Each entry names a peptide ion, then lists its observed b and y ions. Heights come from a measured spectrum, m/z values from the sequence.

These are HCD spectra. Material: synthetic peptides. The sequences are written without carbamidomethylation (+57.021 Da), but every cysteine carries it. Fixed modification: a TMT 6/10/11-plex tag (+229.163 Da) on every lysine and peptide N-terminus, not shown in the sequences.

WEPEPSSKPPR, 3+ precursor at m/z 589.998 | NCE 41
175.119;22 = y1,
272.172;5 = y2,
363.745;3 = y4^2,
369.224;38 = y3,
407.261;4 = y5^2,
416.250;36 = b1,
450.777;2 = y6^2,
499.303;100 = y7^2,
545.292;96 = b2,
563.825;5 = y8^2,
612.351;45 = y9^2,
642.345;6 = b3,
676.872;9 = y10^2,
700.385;14 = b8^2,
726.482;3 = y4,
771.387;40 = b4,
797.438;5 = b10^2,
813.514;5 = y5,
900.546;8 = y6,
955.472;1 = b6,
997.599;35 = y7,
1042.504;2 = b7,
1126.642;4 = y8,
1223.695;22 = y9,
1352.737;3 = y10

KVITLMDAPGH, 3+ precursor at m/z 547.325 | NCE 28
156.077;66 = y1,
213.098;7 = y2,
294.218;3 = b1^2,
310.151;36 = y3,
343.752;3 = b2^2,
381.188;14 = y4,
400.294;9 = b3^2,
450.818;8 = b4^2,
507.360;15 = b5^2,
572.880;10 = b6^2,
587.428;1 = b1,
630.393;100 = b7^2,
665.912;75 = b8^2,
714.438;4 = b9^2,
742.949;33 = b10^2,
841.387;1 = y8

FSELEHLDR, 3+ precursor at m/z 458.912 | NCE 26
175.119;26 = y1,
270.648;100 = y4^2,
290.146;17 = y2,
335.169;13 = y5^2,
377.239;6 = b1,
391.711;21 = y6^2,
403.230;64 = y3,
464.271;14 = b2,
486.753;36 = b6^2,
499.749;4 = y8^2,
540.289;78 = y4,
543.295;4 = b7^2,
593.313;96 = b3,
600.809;21 = b8^2,
669.331;34 = y5,
706.397;53 = b4,
782.416;6 = y6,
835.440;67 = b5,
998.490;3 = y8

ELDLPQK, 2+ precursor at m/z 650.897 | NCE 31
359.213;21 = b1,
376.276;13 = y1,
472.297;13 = b2,
504.334;4 = y2,
587.324;100 = b3,
601.387;70 = y3,
700.408;41 = b4,
714.471;74 = y4,
797.461;3 = b5,
829.498;15 = y5,
925.519;6 = b6,
942.582;15 = y6